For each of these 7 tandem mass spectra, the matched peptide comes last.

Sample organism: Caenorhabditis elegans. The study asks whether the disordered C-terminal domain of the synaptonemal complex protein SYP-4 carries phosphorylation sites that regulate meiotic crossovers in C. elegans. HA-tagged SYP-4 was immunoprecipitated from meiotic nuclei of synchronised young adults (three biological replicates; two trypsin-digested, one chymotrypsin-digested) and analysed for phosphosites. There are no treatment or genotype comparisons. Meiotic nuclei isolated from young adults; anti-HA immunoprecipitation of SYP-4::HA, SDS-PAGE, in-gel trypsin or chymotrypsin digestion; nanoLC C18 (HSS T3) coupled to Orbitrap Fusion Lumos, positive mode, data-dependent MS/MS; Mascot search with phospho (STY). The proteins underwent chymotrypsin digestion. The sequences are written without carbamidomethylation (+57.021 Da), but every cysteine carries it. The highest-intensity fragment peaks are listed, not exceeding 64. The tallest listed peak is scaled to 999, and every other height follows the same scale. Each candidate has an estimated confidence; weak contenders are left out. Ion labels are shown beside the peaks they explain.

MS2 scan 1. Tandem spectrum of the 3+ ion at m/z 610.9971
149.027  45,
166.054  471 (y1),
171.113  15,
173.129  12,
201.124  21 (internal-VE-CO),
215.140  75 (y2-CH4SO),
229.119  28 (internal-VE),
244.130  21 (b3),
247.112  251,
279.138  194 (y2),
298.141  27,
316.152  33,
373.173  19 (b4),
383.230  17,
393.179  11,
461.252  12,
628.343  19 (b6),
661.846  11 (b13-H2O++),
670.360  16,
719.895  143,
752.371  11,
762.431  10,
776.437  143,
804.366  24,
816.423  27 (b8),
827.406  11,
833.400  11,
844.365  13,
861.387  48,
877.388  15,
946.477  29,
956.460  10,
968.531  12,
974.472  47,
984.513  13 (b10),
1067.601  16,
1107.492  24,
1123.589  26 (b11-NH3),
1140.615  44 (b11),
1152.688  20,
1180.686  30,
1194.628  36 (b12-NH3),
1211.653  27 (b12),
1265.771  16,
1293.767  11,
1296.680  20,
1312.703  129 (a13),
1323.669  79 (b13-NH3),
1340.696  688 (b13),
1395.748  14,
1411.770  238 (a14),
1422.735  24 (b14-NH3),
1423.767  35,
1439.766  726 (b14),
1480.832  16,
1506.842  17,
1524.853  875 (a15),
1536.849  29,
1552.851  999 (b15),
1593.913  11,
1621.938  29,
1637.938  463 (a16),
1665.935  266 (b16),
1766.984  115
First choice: SGVEVRSTPARAEVIIM(+15.99) [high, 99%]

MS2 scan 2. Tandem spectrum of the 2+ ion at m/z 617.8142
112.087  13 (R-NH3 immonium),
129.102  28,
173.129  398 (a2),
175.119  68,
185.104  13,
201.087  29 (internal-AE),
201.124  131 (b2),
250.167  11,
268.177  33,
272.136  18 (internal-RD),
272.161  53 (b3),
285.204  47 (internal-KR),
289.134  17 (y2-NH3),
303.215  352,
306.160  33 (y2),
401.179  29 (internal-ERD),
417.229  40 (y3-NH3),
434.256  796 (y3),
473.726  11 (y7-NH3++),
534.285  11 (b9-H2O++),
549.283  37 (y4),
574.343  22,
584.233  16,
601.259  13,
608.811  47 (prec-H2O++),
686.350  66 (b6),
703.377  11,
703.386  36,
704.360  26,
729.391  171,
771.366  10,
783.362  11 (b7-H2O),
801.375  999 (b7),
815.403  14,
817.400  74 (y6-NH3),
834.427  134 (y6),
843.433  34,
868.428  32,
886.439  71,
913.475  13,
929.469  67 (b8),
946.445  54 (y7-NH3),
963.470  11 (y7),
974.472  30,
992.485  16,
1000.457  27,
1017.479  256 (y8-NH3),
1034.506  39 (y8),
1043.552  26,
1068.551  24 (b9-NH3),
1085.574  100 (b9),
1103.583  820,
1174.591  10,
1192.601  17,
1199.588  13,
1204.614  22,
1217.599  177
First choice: SIAEERDKRM [high, 99%]

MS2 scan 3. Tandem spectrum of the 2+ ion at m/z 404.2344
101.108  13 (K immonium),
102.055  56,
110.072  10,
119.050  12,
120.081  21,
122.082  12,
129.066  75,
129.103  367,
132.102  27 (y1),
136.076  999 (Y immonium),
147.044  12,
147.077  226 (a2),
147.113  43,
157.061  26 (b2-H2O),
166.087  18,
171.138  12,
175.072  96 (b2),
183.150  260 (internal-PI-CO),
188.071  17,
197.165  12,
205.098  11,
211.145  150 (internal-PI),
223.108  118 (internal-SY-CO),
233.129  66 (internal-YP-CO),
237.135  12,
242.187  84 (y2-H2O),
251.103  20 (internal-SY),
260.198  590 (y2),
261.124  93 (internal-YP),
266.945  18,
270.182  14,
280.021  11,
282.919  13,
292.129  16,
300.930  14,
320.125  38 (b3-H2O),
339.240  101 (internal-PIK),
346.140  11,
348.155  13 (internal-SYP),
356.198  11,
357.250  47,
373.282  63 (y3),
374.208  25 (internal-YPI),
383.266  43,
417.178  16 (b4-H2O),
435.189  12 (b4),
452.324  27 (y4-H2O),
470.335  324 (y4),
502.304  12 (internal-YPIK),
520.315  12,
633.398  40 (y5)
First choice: SSYPIKL [high, 99%]

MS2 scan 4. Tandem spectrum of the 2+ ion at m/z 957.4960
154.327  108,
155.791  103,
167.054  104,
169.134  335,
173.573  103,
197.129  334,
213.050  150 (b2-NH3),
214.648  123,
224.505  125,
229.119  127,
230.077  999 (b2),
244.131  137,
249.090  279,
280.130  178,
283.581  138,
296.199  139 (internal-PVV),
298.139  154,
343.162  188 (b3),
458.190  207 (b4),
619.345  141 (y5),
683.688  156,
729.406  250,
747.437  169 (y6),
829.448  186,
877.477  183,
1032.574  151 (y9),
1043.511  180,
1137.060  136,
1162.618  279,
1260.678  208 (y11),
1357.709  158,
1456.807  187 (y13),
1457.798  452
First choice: DNIDPVVEGVEKQESKK [fairly high, 90%]

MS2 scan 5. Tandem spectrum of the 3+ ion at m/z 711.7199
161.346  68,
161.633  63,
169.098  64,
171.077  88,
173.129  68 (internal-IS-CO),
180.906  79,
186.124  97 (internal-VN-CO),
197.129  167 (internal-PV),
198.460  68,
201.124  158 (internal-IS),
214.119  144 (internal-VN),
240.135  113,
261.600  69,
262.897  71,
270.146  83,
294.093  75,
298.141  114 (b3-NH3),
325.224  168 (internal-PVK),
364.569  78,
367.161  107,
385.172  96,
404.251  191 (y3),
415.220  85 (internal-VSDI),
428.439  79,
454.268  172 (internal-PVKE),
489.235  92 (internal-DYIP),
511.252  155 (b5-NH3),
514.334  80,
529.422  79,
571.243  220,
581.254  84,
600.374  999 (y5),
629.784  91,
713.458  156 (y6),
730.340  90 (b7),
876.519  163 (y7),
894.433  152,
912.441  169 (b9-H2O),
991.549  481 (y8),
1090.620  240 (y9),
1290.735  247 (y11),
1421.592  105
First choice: QSVNVSDISLVDYIPVKEK [fairly high, 90%]

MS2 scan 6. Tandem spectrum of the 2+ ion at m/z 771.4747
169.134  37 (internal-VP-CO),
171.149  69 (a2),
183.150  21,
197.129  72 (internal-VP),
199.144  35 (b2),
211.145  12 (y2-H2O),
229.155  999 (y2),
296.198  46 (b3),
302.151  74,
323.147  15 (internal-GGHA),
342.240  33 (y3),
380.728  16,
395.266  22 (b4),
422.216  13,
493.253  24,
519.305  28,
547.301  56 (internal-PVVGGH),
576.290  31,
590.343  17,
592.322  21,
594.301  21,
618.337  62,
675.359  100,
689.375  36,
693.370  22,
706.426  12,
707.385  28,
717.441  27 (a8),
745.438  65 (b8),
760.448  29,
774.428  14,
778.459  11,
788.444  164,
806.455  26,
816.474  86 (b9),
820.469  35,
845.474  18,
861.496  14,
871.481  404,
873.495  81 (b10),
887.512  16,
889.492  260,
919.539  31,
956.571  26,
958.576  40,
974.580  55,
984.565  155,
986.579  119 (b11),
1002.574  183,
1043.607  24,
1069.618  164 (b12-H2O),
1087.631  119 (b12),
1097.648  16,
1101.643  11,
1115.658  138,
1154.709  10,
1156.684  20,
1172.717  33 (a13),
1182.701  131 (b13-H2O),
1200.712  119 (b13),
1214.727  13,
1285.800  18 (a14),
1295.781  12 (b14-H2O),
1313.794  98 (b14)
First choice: VVPVVGGHAGITIIPL [high, 99%]

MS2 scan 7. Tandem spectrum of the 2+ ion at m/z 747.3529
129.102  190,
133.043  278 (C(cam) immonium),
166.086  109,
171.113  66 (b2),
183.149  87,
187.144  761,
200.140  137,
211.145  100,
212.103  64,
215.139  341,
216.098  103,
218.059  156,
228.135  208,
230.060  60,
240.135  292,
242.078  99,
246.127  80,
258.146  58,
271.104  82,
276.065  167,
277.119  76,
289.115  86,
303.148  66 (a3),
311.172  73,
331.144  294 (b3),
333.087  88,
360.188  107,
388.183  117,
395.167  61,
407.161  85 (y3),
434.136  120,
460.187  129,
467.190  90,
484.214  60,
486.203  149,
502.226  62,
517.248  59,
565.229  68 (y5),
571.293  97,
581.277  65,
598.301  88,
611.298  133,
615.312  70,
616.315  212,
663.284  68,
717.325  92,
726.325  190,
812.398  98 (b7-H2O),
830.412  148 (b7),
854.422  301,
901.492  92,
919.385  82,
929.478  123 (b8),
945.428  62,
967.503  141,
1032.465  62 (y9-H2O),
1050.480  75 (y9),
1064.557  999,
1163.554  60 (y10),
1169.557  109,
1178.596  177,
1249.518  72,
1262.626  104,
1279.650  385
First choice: IGCIEKEVTGCDL [fairly high, 90%]